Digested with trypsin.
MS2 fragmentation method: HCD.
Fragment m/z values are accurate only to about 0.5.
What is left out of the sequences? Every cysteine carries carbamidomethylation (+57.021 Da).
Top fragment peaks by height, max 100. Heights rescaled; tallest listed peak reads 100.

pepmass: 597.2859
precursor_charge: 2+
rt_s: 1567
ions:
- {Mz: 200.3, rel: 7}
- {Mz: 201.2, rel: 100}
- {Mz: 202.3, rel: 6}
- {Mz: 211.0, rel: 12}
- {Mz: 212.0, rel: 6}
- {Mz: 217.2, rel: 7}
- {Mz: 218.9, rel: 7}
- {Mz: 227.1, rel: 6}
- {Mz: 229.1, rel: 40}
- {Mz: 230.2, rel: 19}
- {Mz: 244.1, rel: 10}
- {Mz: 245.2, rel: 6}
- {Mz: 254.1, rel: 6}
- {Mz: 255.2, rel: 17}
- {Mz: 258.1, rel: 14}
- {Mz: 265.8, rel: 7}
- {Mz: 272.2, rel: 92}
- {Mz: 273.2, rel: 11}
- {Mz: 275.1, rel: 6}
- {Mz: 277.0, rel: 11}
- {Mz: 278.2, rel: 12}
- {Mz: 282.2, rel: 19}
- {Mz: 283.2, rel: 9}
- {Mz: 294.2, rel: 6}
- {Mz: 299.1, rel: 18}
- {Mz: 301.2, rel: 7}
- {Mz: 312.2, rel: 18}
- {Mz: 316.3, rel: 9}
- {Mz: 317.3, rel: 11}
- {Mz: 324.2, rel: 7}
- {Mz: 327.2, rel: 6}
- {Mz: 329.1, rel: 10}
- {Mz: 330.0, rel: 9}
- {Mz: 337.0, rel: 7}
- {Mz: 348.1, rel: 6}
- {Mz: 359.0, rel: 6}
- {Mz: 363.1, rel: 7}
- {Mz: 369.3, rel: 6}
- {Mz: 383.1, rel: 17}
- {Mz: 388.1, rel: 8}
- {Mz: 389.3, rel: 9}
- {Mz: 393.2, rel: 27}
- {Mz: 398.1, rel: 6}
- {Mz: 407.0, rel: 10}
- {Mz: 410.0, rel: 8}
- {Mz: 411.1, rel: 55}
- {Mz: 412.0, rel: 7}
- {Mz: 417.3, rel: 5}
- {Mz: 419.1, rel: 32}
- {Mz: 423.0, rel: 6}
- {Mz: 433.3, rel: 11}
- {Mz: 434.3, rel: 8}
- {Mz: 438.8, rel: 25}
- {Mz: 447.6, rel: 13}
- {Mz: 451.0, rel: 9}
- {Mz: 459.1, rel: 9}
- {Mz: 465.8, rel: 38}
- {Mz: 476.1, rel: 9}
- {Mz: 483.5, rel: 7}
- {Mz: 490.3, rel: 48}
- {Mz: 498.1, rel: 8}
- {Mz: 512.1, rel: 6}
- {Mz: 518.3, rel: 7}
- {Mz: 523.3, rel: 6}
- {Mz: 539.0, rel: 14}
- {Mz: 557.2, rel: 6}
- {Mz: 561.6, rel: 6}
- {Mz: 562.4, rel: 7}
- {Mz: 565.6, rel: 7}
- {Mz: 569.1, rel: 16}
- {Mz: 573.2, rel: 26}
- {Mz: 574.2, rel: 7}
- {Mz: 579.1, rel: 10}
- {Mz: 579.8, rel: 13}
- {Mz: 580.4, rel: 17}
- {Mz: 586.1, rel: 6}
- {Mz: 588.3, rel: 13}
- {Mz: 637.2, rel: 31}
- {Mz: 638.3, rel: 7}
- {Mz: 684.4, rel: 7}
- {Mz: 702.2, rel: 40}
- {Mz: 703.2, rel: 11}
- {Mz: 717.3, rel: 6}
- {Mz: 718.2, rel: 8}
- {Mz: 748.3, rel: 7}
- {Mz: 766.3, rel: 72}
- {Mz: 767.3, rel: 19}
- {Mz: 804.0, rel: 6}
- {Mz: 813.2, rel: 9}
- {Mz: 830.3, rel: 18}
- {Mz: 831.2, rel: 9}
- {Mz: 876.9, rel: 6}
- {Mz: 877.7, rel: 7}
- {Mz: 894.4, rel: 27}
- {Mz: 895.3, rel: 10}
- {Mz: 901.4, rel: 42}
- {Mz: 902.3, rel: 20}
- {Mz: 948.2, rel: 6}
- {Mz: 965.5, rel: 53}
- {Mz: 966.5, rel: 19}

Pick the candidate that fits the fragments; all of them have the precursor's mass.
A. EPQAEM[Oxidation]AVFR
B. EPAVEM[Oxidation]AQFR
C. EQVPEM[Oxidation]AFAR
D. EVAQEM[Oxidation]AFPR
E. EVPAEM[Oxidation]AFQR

EVAQEM[Oxidation]AFPR, labeled D. Ion matches (b and y): 2 for A, 1 for B, 4 for C, 11 for D and 4 for E.

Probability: 99%
What each peak is:
| m/z | ion |
|---|---|
| 201.2 | a2 |
| 211.0 | b2-H2O |
| 229.1 | b2 |
| 254.1 | y2-H2O |
| 272.2 | y2 or a3 |
| 411.1 | b4-NH3 |
| 412.0 | b4-NH3+i |
| 419.1 | y3 |
| 490.3 | y4 |
| 557.2 | b5 |
| 588.3 | precursor-H2O²⁺ |
| 637.2 | y5 |
| 638.3 | y5+i |
| 748.3 | y6-H2O |
| 766.3 | y6 |
| 767.3 | y6+i |
| 894.4 | y7 |
| 895.3 | y7+i |
| 965.5 | y8 |
| 966.5 | y8+i |